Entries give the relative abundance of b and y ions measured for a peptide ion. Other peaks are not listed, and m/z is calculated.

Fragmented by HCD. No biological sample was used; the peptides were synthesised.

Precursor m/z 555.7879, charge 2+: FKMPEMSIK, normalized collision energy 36
(147.1128 35) <y1>
(260.1969 12) <y2>
(276.1707 38) <b2>
(347.2289 19) <y3>
(352.6860 3) <y6^2+>
(407.2112 37) <b3>
(478.2694 29) <y4>
(482.2537 5) <y8^2+>
(607.3120 8) <y5>
(704.3647 100) <y6>
(835.4052 64) <y7>
(963.5002 3) <y8>

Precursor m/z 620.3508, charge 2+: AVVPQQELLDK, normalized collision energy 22
(171.1128 26) <b2>
(262.1397 1) <y2>
(270.1812 22) <b3>
(485.7638 100) <y8^2+>
(535.2980 35) <y9^2+>
(970.5204 41) <y8>
(1069.5887 5) <y9>

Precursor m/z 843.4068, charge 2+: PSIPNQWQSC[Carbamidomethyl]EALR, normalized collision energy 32
(175.1190 10) <y1>
(185.0921 40) <b2>
(288.2030 3) <y2>
(298.1761 7) <b3>
(359.2401 7) <y3>
(395.2289 1) <b4>
(488.2827 3) <y4>
(646.2960 2) <y10^2+>
(648.3134 6) <y5>
(694.8224 40) <y11^2+>
(735.3454 24) <y6>
(751.3644 5) <y12^2+>
(863.4040 29) <y7>
(1049.4833 36) <y8>
(1177.5419 15) <y9>
(1291.5848 13) <y10>
(1388.6376 100) <y11>
(1501.7217 2) <y12>
(1588.7537 2) <y13>

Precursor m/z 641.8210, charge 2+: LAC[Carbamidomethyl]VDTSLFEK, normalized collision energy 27
(147.1128 6) <y1>
(185.1284 34) <b2>
(276.1554 8) <y2>
(345.1591 51) <b3>
(423.2238 15) <y3>
(444.2275 4) <b4>
(536.3079 6) <y4>
(549.7604 97) <y9^2+>
(559.2545 3) <b5>
(585.2790 10) <y10^2+>
(623.3399 12) <y5>
(724.3876 22) <y6>
(839.4146 100) <y7>
(938.4829 66) <y8>
(1098.5135 62) <y9>
(1169.5507 22) <y10>

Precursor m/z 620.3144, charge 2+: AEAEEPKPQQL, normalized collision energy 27
(201.0870 81) <b2>
(260.1605 12) <y2>
(272.1241 33) <b3>
(401.1667 25) <b4>
(485.2718 23) <y4>
(530.2093 17) <b5>
(710.4196 100) <y6>
(839.4622 27) <y7>
(968.5048 29) <y8>
(980.4683 13) <b9>
(1039.5419 48) <y9>

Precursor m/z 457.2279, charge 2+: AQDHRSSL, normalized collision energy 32
(110.0706 7) <immonium H>
(132.1019 6) <y1>
(200.1030 25) <b2>
(219.1339 5) <y2>
(300.1666 13) <y5^2+>
(304.6486 3) <b5^2+>
(315.1299 6) <b3>
(348.1646 5) <b6^2+>
(357.6801 14) <y6^2+>
(391.6806 9) <b7^2+>
(421.7094 8) <y7^2+>
(462.2671 20) <y4>
(599.3260 100) <y5>
(695.3220 3) <b6>
(714.3529 83) <y6>
(782.3540 4) <b7>
(842.4115 6) <y7>

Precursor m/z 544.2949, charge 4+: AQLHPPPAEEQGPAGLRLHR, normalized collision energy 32
(175.1190 23) <y1>
(200.1030 14) <b2>
(307.1910 5) <y8^3+>
(312.1779 1) <y2>
(322.6794 13) <b6^2+>
(371.2057 7) <b7^2+>
(376.2379 12) <y6^2+>
(406.7243 5) <b8^2+>
(411.7565 6) <y7^2+>
(425.2619 1) <y3>
(450.2459 17) <b4>
(460.2829 28) <y8^2+>
(471.2456 5) <b9^2+>
(488.7936 100) <y9^2+>
(510.9427 2) <y14^3+>
(535.7669 7) <b10^2+>
(543.2936 7) <y15^3+>
(547.2987 9) <b5>
(552.8229 65) <y10^2+>
(575.6445 10) <y16^3+>
(617.3442 44) <y11^2+>
(644.3515 12) <b6>
(681.8655 32) <y12^2+>
(717.3840 17) <y13^2+>
(765.9104 7) <y14^2+>
(812.4413 24) <b8>
(814.4368 7) <y15^2+>
(862.9632 12) <y16^2+>
(941.4839 18) <b9>
(1070.5265 5) <b10>

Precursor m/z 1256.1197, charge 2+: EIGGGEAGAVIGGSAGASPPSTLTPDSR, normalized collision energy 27
(262.1510 10) <y2>
(474.2307 52) <y4>
(575.2784 24) <y5>
(614.2780 7) <b7>
(688.3624 7) <y6>
(742.3366 10) <b9>
(841.4050 24) <b10>
(954.4891 24) <b11>
(973.4949 7) <y9>
(1070.5476 100) <y10>
(1135.0564 7) <y26^2+>
(1157.5797 28) <y11>
(1285.6383 24) <y13>
(1354.6598 7) <b17>
(1356.6754 7) <y14>
(1441.6918 17) <b18>
(1500.7289 21) <y16>
(1557.7504 52) <y17>
(1670.8344 31) <y18>
(1769.9028 10) <y19>

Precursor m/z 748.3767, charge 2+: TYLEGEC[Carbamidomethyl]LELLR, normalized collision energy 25
(175.1190 12) <y1>
(265.1183 100) <b2>
(288.2030 11) <y2>
(378.2024 36) <b3>
(401.2871 13) <y3>
(402.2258 1) <y6^2+>
(495.2579 1) <y8^2+>
(507.2449 17) <b4>
(530.3297 15) <y4>
(559.7792 4) <y9^2+>
(564.2664 3) <b5>
(616.3212 51) <y10^2+>
(643.4138 9) <y5>
(693.3090 4) <b6>
(697.8528 5) <y11^2+>
(803.4444 29) <y6>
(853.3397 2) <b7>
(932.4870 14) <y7>
(966.4237 2) <b8>
(989.5084 99) <y8>
(1095.4663 3) <b9>
(1118.5510 79) <y9>
(1208.5504 1) <b10>
(1231.6351 57) <y10>
(1321.6344 1) <b11>